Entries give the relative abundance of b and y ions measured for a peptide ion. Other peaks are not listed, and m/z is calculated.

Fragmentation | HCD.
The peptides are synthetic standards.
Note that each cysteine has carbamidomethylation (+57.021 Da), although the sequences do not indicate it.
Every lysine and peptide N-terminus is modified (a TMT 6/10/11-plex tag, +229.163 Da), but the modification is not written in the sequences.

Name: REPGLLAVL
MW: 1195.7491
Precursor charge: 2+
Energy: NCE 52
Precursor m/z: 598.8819
| mz | norm. int. [%] | annotation |
| ----- | ----- | ----- |
| 132.102 | 13.0 | y1 |
| 231.170 | 9.0 | y2 |
| 335.198 | 100.0 | b4^2+ |
| 386.271 | 49.0 | b1 |
| 391.740 | 59.0 | b5^2+ |
| 448.282 | 21.0 | b6^2+ |
| 483.800 | 2.0 | b7^2+ |
| 515.314 | 19.0 | b2 |
| 612.367 | 3.0 | b3 |
| 669.388 | 36.0 | b4 |
| 782.472 | 35.0 | b5 |
| 895.556 | 9.0 | b6 |
| 966.593 | 1.0 | b7 |

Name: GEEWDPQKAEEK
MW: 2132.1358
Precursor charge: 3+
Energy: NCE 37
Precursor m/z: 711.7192
| mz | norm. int. [%] | annotation |
| ----- | ----- | ----- |
| 287.192 | 4.0 | b1 |
| 376.276 | 10.0 | y1 |
| 416.234 | 8.0 | b2 |
| 505.318 | 7.0 | y2 |
| 531.832 | 5.0 | y5^2+ |
| 545.277 | 14.0 | b3 |
| 595.861 | 2.0 | y6^2+ |
| 634.361 | 6.0 | y3 |
| 644.387 | 100.0 | y7^2+ |
| 701.901 | 2.0 | y8^2+ |
| 705.398 | 12.0 | y4 |
| 714.880 | 4.0 | b8^2+ |
| 731.356 | 6.0 | b4 |
| 750.398 | 5.0 | b9^2+ |
| 794.940 | 2.0 | y9^2+ |
| 814.920 | 2.0 | b10^2+ |
| 846.383 | 77.0 | b5 |
| 859.462 | 2.0 | y10^2+ |
| 879.441 | 2.0 | b11^2+ |
| 1062.656 | 3.0 | y5 |
| 1071.495 | 2.0 | b7 |
| 1287.767 | 3.0 | y7 |

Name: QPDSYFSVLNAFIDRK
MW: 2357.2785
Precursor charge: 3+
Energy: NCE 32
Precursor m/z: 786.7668
| mz | norm. int. [%] | annotation |
| ----- | ----- | ----- |
| 120.081 | 4.0 | imm. F |
| 266.692 | 50.0 | y2^2+ |
| 358.229 | 65.0 | b1 |
| 376.276 | 8.0 | y1 |
| 380.748 | 1.0 | y4^2+ |
| 454.282 | 2.0 | y5^2+ |
| 489.800 | 2.0 | y6^2+ |
| 532.377 | 7.0 | y2 |
| 546.822 | 2.0 | y7^2+ |
| 570.308 | 20.0 | b3 |
| 603.364 | 3.0 | y8^2+ |
| 647.404 | 1.0 | y3 |
| 652.898 | 1.0 | y9^2+ |
| 657.341 | 3.0 | b4 |
| 696.414 | 4.0 | y10^2+ |
| 760.488 | 2.0 | y4 |
| 769.948 | 4.0 | y11^2+ |
| 820.404 | 7.0 | b5 |
| 851.480 | 3.0 | y12^2+ |
| 894.996 | 34.0 | y13^2+ |
| 907.556 | 4.0 | y5 |
| 952.509 | 3.0 | y14^2+ |
| 967.472 | 4.0 | b6 |
| 978.593 | 3.0 | y6 |
| 992.012 | 3.0 | b15^2+ |
| 1001.036 | 100.0 | y15^2+ |
| 1054.504 | 5.0 | b7 |
| 1153.573 | 5.0 | b8 |
| 1205.720 | 6.0 | y8 |
| 1266.657 | 2.0 | b9 |
| 1304.789 | 1.0 | y9 |
| 1380.700 | 1.0 | b10 |
| 1391.821 | 3.0 | y10 |
| 1538.889 | 1.0 | y11 |